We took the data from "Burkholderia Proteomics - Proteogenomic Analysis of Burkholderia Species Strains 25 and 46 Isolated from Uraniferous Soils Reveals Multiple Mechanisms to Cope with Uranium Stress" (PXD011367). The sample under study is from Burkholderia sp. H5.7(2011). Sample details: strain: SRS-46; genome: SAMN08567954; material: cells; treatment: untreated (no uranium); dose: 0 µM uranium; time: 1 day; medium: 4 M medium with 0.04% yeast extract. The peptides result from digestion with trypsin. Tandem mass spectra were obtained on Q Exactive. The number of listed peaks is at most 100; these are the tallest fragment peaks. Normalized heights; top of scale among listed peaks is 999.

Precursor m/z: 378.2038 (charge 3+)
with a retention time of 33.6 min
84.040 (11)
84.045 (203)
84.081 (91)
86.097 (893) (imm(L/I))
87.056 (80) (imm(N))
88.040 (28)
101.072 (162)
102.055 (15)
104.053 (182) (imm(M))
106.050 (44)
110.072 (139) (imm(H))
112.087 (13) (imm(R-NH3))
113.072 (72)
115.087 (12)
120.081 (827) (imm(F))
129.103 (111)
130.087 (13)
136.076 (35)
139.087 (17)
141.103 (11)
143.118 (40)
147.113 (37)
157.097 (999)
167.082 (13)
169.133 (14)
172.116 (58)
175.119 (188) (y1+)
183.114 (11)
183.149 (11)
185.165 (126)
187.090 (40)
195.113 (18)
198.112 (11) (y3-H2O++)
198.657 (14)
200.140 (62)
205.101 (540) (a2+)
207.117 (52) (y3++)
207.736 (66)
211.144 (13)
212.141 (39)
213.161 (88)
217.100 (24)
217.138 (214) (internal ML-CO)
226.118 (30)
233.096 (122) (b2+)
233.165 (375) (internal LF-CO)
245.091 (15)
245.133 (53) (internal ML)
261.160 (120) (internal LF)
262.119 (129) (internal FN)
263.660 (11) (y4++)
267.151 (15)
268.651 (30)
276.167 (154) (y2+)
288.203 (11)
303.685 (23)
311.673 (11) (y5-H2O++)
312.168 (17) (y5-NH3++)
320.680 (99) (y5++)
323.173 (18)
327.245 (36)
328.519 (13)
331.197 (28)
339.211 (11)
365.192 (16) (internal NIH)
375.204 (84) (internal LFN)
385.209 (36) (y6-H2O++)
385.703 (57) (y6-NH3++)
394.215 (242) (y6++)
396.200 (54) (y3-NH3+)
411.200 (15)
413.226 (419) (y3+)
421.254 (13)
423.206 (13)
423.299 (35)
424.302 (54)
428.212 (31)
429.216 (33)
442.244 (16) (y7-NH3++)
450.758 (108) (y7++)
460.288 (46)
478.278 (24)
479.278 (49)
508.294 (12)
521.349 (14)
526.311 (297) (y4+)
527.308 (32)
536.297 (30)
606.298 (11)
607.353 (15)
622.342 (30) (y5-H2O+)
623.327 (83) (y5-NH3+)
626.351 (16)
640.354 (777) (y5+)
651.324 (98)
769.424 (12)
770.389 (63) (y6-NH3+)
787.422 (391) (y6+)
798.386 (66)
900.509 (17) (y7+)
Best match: TMLFNIHTR 99%
Modified residues: none | Molecular formula: C50H81N15O13S | Matched intensity: 67% | Bonds covered: 7 of 8 | Protein match: Glycerol kinase (glpK, A0A0J5XDW6) | Location: 189-197 | Order not fixed by the main ion series: T1-M2